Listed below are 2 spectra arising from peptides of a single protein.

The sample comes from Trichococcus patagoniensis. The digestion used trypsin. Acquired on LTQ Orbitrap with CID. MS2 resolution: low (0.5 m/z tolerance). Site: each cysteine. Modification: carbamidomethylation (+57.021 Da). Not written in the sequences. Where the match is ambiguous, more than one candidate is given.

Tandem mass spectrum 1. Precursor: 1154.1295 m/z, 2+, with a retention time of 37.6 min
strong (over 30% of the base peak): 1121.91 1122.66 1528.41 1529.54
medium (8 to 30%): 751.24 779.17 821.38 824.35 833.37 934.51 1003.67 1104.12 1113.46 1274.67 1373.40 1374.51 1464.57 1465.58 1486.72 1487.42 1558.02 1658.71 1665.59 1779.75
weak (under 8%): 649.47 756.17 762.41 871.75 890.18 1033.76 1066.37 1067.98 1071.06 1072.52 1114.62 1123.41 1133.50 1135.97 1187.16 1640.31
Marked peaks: {"821.38": "y9", "934.51": "y10", "1528.41": "y16", "1665.59": "y17", "833.37": "y17²⁺", "1779.75": "y18", "890.18": "y18²⁺", "1003.67": "y20²⁺", "1067.98": "y21²⁺", "779.17": "b7", "1274.67": "b12", "1373.40": "b13", "1486.72": "b14", "1658.71": "b16", "824.35": "y17-H2O²⁺", "762.41": "b7-NH3", "751.24": "a7", "1529.54": "y16+i"}
Rank 1: TAELINHPEVAVVLATGGAAM[Oxidation]VK
Confidence: 99%

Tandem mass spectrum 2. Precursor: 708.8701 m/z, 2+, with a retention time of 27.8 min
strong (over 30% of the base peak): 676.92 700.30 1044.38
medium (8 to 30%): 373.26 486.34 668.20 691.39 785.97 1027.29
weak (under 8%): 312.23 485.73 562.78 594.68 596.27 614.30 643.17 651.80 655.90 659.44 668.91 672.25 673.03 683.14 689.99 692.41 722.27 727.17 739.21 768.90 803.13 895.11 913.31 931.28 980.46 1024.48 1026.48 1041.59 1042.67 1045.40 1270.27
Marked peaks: {"373.26": "y3", "486.34": "y4", "614.30": "y5", "727.17": "y6", "1041.59": "y8", "594.68": "y9²⁺", "651.80": "y10²⁺", "689.99": "b5", "803.13": "b6", "931.28": "b7", "1044.38": "b8", "1270.27": "b10", "596.27": "y5-H2O", "895.11": "y7-H2O", "1024.48": "y8-NH3", "672.25": "b5-H2O", "785.97": "b6-NH3", "1026.48": "b8-H2O", "1027.29": "b8-NH3", "1042.67": "y8+i", "1045.40": "b8+i"}
Rank 1: NNM[Oxidation]QWIKLPEK
Confidence: 99%

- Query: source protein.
  Aldehyde-alcohol dehydrogenase (C8U37_1337, A0A2T5I843).

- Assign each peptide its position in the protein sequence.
  TAELINHPEVAVVLATGGAAMVK (190-212), NNMQWIKLPEK (459-469).

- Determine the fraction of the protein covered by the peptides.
  The peptides include 34 of the 867 residues of the protein (4%).